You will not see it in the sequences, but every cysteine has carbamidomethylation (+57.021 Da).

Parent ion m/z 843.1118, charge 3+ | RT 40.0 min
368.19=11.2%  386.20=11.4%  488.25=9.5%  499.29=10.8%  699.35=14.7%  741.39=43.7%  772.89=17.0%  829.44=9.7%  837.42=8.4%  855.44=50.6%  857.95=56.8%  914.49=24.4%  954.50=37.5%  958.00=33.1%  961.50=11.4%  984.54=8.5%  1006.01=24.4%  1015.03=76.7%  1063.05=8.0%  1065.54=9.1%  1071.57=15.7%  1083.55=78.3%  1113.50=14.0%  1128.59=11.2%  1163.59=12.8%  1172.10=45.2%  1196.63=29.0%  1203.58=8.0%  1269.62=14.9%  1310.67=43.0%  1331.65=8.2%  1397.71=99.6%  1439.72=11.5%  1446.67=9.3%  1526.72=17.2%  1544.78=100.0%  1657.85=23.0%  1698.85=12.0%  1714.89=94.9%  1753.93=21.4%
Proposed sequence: ALSNINSLGLFSNIEVNPRPDEK (prob. 99%)
Mods: none
Molecular formula: C110H179N31O37
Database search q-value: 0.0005
Peaks accounted for: {"b4-H2O": 368.19, "b4": 386.20, "b5": 499.29, "y12²⁺": 699.35, "y6": 741.39, "y13²⁺": 772.89, "y14²⁺": 829.44, "y7": 855.44, "y15²⁺": 857.95, "y16²⁺": 914.49, "y8": 954.50, "y17²⁺": 958.00, "y18-H2O²⁺": 1006.01, "y18²⁺": 1015.03, "y19-NH3²⁺": 1063.05, "y9-H2O": 1065.54, "y19²⁺": 1071.57, "y9": 1083.55, "y20²⁺": 1128.59, "y21-NH3²⁺": 1163.59, "y21²⁺": 1172.10, "y10": 1196.63, "y11": 1310.67, "y12": 1397.71, "y13": 1544.78, "y14": 1657.85, "y15": 1714.89}

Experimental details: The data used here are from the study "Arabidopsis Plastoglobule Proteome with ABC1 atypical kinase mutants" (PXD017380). Sample from Arabidopsis thaliana. The sample: strain: Col-0; time: 2.5 weeks growth; medium: soil, 16 hour photoperiod. Digestion of the proteins employed trypsin. Spectra from Q Exactive.